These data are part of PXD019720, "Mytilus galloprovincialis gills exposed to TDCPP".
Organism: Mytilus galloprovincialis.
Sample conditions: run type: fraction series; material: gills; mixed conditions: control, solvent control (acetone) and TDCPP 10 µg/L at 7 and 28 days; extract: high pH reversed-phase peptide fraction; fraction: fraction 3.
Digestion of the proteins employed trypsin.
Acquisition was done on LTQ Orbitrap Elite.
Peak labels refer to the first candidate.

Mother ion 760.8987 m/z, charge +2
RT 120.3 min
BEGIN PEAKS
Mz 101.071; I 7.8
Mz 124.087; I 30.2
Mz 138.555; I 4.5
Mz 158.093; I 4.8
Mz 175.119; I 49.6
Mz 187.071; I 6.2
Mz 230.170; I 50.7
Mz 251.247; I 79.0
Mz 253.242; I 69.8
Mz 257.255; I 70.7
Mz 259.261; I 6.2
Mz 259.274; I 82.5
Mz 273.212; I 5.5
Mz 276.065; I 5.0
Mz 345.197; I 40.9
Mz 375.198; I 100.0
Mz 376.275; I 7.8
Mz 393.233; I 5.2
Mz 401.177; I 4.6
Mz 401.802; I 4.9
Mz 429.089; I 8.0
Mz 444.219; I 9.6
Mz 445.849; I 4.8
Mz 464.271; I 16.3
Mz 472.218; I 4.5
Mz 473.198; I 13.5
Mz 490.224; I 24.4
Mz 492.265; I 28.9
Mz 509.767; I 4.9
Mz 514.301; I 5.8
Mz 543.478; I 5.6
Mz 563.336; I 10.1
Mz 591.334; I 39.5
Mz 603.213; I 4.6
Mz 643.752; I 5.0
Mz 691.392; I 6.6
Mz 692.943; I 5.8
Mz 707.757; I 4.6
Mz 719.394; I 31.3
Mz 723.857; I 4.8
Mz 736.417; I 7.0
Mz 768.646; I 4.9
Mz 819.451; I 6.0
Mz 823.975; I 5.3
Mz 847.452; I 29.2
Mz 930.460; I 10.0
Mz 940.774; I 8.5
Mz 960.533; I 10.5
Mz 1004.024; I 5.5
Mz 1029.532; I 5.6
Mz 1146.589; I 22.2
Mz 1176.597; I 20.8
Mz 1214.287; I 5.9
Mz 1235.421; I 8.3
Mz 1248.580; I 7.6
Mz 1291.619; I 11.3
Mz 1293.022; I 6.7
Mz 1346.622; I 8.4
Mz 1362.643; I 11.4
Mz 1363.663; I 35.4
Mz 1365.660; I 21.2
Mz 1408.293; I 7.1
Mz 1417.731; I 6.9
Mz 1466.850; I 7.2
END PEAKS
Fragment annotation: y1+ (175.119), y3+ (375.198), y4+ (490.224), y8+ (930.460), y9+ (1029.532), y10+ (1176.597), b1+ (345.197), b2+ (492.265), b3+ (591.334), b4+ (719.394), b5+ (847.452), b6+ (960.533), b8+ (1146.589), y1-NH3+ (158.093), y4-H2O+ (472.218), y4-NH3+ (473.198), a2+ (464.271), a3+ (563.336), a5+ (819.451), AN(+0.98) internal (187.071), imm. Q (101.071), cleaved tag (230.170)
Sequence: (+229.16)-DFVQQLAN(+0.98)AER (0.99)
Modifications: a TMT 6/10/11-plex tag on the N-terminus and deamidation on N8
Formula: C63[13C]4H106N17[15N]O22
Bonds covered: 9 of 10
From protein: Rootletin (MGAL_10B030738, A0A8B6DTX0)
Protein positions: 1573-1583
Protein's organism: Mytilus galloprovincialis
Neutral mass: 1519.783 Da